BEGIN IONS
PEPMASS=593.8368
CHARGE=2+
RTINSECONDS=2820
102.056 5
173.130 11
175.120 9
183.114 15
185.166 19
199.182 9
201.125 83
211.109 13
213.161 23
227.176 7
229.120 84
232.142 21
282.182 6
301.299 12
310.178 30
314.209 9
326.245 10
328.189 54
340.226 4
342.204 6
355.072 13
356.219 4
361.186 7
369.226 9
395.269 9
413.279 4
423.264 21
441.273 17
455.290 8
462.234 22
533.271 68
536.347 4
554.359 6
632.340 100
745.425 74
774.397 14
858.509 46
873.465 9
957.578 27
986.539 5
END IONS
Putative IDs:
1. TVLVGAR(cit)QQ(deam)GR (prob. 70%)
2. TVLVGARQ(deam)Q(deam)GR (prob. 25%)
The peaks do not settle the modification site.
Protein match: BTB/POZ domain-containing protein 17 (BTBD17, A6NE02) | Location: 412-422 | Precursor neutral mass: 1185.659 Da
Ions assigned under the best match: y1+ +R at 175.120, y2+ +G at 232.142, y3+ +Q(deam) at 361.186, y7+ at 774.397, y8+ +V at 873.465, y9+ +L at 986.539, b2+ +TV at 201.125, b3+ +L at 314.209, b4+ +V at 413.279, b2-H2O+ at 183.114, b4-H2O+ at 395.269, a2+ at 173.130

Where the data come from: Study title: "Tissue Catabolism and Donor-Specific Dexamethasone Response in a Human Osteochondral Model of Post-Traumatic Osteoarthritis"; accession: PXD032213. Sample organism: Homo sapiens. Sample details: material: explant culture medium; clinical group: normal (Collins grade 0-1); treatment: mechanical injury + TNF-alpha/IL-6/sIL-6R; dose: 60% strain impact; 25 ng/mL TNF-alpha + 50 ng/mL IL-6 + 250 ng/mL sIL-6R; time: pooled medium days 3-21; medium: low-glucose phenol red-free DMEM. Protease for the digest: trypsin. Instrument and fragmentation method: Q Exactive HF-X, HCD.